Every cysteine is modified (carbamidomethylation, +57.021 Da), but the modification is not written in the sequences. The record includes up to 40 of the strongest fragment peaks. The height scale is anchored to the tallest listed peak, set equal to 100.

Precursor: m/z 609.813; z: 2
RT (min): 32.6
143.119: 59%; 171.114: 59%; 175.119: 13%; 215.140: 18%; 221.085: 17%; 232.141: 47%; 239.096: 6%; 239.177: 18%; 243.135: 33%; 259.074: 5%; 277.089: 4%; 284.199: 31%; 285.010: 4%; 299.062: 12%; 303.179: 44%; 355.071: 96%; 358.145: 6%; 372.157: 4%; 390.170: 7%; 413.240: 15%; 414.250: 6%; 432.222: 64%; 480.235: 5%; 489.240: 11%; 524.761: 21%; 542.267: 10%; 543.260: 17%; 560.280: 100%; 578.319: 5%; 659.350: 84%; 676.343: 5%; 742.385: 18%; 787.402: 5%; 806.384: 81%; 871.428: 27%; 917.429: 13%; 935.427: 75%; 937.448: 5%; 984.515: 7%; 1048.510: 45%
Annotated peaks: {"a2": 143.119, "b2": 171.114, "y1": 175.119, "internal-IE-CO": 215.140, "y2": 232.141, "internal-IE": 243.135, "internal-EM[Oxidation]-H2O": 259.074, "internal-EM[Oxidation]": 277.089, "b3": 284.199, "y3": 303.179, "internal-IEM[Oxidation]-H2O": 372.157, "internal-IEM[Oxidation]": 390.170, "b4": 413.240, "y4": 432.222, "internal-VIEM[Oxidation]": 489.240, "y9^2": 524.761, "b5-H2O": 542.267, "y5-NH3": 543.260, "b5": 560.280, "b6": 659.350, "y7-CH4SO": 742.385, "b7": 787.402, "y7": 806.384, "y8-CH4SO": 871.428, "y8-H2O": 917.429, "y8": 935.427, "y9-CH4SO": 984.515, "y9": 1048.510}
Sequence: AVIEM[Oxidation]VQEAGR, probability 99%
Calculated mass: 1217.6074 Da
From protein: Aprataxin (APTX, Q7Z2E3)
Order not fixed by the main ion series: A1-V2

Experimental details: Biological source: Homo sapiens. MS/MS fragmentation: HCD.